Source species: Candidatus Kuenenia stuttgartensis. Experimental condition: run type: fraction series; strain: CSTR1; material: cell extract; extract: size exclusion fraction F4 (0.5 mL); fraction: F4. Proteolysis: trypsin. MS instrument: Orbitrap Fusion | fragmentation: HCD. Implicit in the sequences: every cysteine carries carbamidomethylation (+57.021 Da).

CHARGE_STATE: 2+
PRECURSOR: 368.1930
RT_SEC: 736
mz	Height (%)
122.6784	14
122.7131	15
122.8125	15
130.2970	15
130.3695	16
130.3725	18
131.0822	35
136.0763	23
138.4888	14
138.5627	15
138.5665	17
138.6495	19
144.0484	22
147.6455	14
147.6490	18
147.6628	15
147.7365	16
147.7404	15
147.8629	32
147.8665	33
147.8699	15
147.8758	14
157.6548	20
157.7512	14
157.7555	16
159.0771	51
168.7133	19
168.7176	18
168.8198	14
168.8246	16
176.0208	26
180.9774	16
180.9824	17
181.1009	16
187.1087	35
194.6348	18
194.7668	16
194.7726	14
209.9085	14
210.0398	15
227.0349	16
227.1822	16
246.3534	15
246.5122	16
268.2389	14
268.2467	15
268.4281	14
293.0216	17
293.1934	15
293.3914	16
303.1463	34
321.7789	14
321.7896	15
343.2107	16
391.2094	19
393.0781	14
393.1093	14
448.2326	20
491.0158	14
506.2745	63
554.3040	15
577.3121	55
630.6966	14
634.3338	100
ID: TGAYRPA, very high
Mods: none
Elemental formula: C32H50N10O10
Error: +0.4 ppm
Share of listed intensity explained: 31%
Backbone bonds with an ion: 5 of 6
Protein: Glutamate synthase (NADPH) large chain (KsCSTR_24380, Q1Q3W5)
Protein positions: 303-309
Protein's organism: Kuenenia stuttgartiensis
Neutral mass: 734.371 Da
Termini: one end was not made by the enzyme
Order taken from the database: P6-A7
Fragment ions:
- 131.08: a2
- 136.08: imm(Y)
- 159.08: b2
- 187.11: y2
- 343.21: y3
- 391.21: int(AYR)
- 448.23: int(GAYR)
- 506.27: y4
- 577.31: y5
- 634.33: y6